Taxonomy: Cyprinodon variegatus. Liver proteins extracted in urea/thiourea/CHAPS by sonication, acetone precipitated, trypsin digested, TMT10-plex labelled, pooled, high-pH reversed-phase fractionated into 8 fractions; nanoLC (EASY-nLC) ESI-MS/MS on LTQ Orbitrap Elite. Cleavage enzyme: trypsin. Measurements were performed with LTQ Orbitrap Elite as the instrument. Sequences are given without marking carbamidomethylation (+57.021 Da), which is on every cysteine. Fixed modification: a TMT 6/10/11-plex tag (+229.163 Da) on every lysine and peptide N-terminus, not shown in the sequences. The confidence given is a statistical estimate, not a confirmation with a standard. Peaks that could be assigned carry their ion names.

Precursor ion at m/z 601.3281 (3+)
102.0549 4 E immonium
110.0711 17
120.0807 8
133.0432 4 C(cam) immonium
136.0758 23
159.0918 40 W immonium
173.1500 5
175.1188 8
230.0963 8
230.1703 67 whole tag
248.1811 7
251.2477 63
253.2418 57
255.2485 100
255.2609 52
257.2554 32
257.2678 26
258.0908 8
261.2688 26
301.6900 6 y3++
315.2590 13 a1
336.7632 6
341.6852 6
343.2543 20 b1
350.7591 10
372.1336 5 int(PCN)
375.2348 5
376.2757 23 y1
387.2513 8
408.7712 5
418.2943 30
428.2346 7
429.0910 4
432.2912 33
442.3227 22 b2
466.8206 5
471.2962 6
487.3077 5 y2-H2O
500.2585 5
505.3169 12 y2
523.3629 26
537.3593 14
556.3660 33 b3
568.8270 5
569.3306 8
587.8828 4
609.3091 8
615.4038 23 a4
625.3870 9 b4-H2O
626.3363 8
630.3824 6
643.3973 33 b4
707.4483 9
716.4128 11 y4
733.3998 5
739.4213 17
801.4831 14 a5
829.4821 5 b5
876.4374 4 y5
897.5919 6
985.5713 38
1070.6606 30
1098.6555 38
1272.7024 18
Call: LVNSWPCNPEK, 99%
Modifications: only the fixed ones | Elemental formula: C75[13C]8H130N18[15N]2O22S | Calculated monoisotopic mass: 1800.9598 Da | Mass error: +1.5 ppm | Bonds covered: 10 of 10 | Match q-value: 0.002